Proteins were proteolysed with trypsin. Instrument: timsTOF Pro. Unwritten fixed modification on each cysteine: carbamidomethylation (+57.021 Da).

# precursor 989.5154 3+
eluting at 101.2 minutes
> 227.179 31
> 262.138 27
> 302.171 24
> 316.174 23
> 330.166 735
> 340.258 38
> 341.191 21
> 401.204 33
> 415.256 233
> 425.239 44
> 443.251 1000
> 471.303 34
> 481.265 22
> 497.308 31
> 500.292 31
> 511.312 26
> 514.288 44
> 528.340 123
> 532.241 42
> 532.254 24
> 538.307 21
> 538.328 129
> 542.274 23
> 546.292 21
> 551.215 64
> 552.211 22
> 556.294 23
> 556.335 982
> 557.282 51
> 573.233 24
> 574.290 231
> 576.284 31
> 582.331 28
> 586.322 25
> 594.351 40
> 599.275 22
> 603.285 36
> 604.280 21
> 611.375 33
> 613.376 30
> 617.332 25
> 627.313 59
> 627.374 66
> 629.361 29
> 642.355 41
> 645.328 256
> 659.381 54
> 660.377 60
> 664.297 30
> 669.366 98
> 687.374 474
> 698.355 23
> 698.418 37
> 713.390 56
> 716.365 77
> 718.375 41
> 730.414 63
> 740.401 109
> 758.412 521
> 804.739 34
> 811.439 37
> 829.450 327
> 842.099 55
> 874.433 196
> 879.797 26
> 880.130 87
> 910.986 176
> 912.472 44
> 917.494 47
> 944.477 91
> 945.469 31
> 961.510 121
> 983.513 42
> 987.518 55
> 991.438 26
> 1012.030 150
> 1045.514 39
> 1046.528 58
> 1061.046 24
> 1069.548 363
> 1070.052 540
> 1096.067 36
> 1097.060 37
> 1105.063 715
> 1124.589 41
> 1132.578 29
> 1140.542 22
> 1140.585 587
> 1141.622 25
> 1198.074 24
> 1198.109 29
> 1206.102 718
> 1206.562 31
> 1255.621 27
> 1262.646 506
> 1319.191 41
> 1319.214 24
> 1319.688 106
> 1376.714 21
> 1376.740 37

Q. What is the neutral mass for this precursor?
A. Multiplying (m/z − 1.00728) by 3 gives a neutral mass of 2965.524 Da.

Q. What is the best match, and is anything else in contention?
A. SELIIMAADTTPIEILMHLPLLCEDK [near certain]

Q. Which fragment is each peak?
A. y2 262.14 | a3 302.17 | b3 330.17 | internal-LII 340.26 | a4 415.26 | b4-H2O 425.24 | b4 443.25 | internal-LIIM 471.30 | a5 528.34 | b5-H2O 538.33 | y4 551.22 | b5 556.34 | a6 659.38 | y5 664.30 | b6-H2O 669.37 | b6 687.37 | a7 730.41 | b7-H2O 740.40 | b7 758.41 | b8-H2O 811.44 | b8 829.45 | y7 874.43 | y23+++ 879.80 | y15++ 910.99 | y24+++ 917.49 | b9 944.48 | y16++ 961.51 | precursor-H2O+++ 983.51 | y8 987.52 | y17++ 1012.03 | b10 1045.51 | y18++ 1069.55 | y18++ iso1 1070.05 | y19-H2O++ 1096.07 | y19++ 1105.06 | y20++ 1140.59 | y21++ 1206.10 | y10 1255.62 | y22++ 1262.65 | y23++ 1319.19 | y23++ iso1 1319.69